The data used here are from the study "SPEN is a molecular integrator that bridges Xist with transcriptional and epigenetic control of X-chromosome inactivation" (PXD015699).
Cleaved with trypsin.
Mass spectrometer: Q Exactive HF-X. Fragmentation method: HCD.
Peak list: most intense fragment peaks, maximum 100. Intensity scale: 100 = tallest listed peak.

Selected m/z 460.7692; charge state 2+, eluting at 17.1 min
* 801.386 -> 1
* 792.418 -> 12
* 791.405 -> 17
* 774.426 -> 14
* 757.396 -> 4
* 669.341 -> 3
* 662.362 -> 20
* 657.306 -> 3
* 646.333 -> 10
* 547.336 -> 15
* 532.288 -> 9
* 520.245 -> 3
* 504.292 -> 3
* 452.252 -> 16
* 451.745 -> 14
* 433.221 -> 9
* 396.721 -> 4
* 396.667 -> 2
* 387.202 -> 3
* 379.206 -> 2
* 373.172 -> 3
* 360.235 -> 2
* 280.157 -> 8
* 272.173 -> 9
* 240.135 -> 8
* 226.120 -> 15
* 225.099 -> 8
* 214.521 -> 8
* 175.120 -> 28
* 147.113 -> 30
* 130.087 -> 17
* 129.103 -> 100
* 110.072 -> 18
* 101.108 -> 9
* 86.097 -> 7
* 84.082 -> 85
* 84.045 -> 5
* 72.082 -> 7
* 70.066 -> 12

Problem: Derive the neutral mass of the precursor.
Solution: The calculation (m/z − 1.00728) × 2 returns 919.524 Da.

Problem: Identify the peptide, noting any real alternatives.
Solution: {"RFEVNKK": 0.90}

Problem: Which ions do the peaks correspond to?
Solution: y1 +K = 147.113, b3 +RFE = 433.221, b4 +V = 532.288, b5 +N = 646.333, b6 +K = 774.426, y1-18 = 129.103, y1-17 = 130.087, b6-17 = 757.396, b6-17(2+) = 379.206, a4 = 504.292, precursor-17(2+) = 452.252, immonium V = 72.082, immonium E-18 = 84.045, immonium K-17 = 84.082, immonium K = 101.108

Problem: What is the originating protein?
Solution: Zinc finger matrin-type protein 2 (Zmat2, Q9CPW7), residues 125 to 131.

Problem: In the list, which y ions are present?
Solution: y1.

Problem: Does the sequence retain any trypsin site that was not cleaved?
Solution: After R1 and K6; 2 in total.

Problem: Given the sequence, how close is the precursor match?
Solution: m/z (calc) = 460.7693; error = -0.1 ppm.